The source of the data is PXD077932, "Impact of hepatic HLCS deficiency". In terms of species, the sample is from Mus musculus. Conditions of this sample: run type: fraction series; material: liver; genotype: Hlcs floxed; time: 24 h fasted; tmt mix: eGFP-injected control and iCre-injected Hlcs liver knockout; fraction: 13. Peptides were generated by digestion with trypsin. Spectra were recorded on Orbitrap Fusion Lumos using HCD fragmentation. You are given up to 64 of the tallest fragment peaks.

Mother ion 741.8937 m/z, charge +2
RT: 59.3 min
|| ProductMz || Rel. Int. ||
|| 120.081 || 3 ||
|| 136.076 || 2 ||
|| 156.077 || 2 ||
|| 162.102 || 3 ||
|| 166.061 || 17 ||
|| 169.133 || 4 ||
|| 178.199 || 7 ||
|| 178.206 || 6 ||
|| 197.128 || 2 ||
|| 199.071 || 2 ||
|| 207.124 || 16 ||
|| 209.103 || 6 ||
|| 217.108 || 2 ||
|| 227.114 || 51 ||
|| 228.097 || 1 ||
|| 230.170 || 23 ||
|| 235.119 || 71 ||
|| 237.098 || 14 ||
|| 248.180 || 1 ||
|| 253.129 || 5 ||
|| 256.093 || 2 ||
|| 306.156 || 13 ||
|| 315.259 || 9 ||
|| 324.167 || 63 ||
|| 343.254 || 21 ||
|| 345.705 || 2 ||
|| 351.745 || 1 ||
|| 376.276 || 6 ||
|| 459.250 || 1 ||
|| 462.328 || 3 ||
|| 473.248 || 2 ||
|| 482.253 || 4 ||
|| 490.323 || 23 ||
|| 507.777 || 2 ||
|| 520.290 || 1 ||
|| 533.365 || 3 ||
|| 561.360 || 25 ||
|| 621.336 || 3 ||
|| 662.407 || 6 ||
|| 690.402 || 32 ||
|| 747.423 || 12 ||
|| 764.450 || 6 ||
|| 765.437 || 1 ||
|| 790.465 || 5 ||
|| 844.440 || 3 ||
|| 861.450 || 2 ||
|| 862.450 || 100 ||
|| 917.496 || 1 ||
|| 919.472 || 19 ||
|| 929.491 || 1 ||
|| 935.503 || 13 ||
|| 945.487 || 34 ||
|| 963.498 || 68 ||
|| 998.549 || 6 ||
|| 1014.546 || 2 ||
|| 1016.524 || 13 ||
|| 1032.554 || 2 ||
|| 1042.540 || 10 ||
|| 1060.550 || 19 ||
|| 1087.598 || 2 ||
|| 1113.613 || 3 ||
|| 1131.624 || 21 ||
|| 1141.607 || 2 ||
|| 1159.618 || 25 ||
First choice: (+229.16)-LFAEGDTPVPHA
Confidence: 0.99
Could also be: -
PTMs: a TMT 6/10/11-plex tag on the N-terminus; Formula: C65[13C]4H104N15[15N]O20; Error: +0.8 ppm; Explained intensity: 83%; Bond coverage: 10 of 11; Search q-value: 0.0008; From protein: Nicotinate-nucleotide pyrophosphorylase [carboxylating] (Qprt, Q91X91); Location: 285-296; Neutral mass: 1481.773 Da; Peptide ends: one end was not made by the enzyme
Peaks accounted for:
862.450 b(6)
235.119 PH internal
963.498 b(7)
324.167 y(3)
227.114 y(2)
945.487 b(7)-H2O
690.402 b(4)
1159.618 b(9)
561.360 b(3)
230.170 tag ion
490.323 b(2)
1131.624 a(9)
343.254 b(1)
1060.550 b(8)
207.124 PH-CO internal
935.503 a(7)
306.156 y(3)-H2O
747.423 b(5)
1042.540 b(8)-H2O
315.259 a(1)
662.407 a(4)
209.103 y(2)-H2O
169.133 PV-CO internal
533.365 a(3)
462.328 a(2)
844.440 b(6)-H2O
120.081 imm F
621.336 y(6)
1032.554 a(8)
197.128 PV internal
1141.607 b(9)-H2O
520.290 y(5)